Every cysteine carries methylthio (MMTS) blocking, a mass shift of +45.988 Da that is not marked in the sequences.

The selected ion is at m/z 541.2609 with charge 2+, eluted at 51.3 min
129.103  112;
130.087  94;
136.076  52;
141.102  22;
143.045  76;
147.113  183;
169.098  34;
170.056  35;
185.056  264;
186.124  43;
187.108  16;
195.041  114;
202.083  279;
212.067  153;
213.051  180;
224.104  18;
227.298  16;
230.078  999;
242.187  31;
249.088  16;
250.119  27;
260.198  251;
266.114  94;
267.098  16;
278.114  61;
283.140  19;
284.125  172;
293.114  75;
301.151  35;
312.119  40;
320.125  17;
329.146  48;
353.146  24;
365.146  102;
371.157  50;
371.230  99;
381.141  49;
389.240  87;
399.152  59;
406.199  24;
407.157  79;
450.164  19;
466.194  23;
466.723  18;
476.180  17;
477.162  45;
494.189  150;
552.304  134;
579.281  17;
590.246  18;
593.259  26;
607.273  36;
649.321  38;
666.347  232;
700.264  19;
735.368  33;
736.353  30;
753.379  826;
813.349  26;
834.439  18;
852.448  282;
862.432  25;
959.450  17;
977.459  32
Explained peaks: 147.113 is y1 +K, 260.198 is y2 +L, 389.240 is y3 +E, 552.304 is y4 +Y, 666.347 is y5 +N, 753.379 is y6 +S, 852.448 is y7 +V, 230.078 is b2 +DN, 329.146 is b3 +V, 129.103 is y1-H2O, 130.087 is y1-NH3, 242.187 is y2-H2O, 371.230 is y3-H2O, 649.321 is y5-NH3, 735.368 is y6-H2O, 736.353 is y6-NH3, 834.439 is y7-H2O, 212.067 is b2-H2O, 213.051 is b2-NH3, 312.119 is b3-NH3, 399.152 is b4-NH3, 202.083 is a2, 301.151 is a3, 169.098 is internal-VS-H2O, 187.108 is internal-VS, 250.119 is internal-NY-CO, 278.114 is internal-NY, 293.114 is internal-YE, 365.146 is internal-SNY, 406.199 is internal-YEL, 407.157 is internal-NYE, 494.189 is internal-SNYE, 136.076 is Imm-Y
Candidate sequences:
  DNVSNYELK: confident, 99%
Modified residues: none | Formula: C46H72N12O18 | Theoretical neutral mass: 1080.5088 Da | Precursor mass error: -1.4 ppm | Backbone bonds with an ion: 7 of 8 | Order not fixed by the main ion series: D1-N2

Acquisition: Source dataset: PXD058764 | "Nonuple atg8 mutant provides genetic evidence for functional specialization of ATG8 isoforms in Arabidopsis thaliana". The sample under study is from Arabidopsis thaliana. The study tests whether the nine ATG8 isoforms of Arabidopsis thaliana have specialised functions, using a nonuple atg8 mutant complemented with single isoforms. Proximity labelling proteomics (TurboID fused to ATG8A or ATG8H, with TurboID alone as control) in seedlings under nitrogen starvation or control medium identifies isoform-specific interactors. The protease here was trypsin. These are HCD spectra acquired on Orbitrap Exploris 480.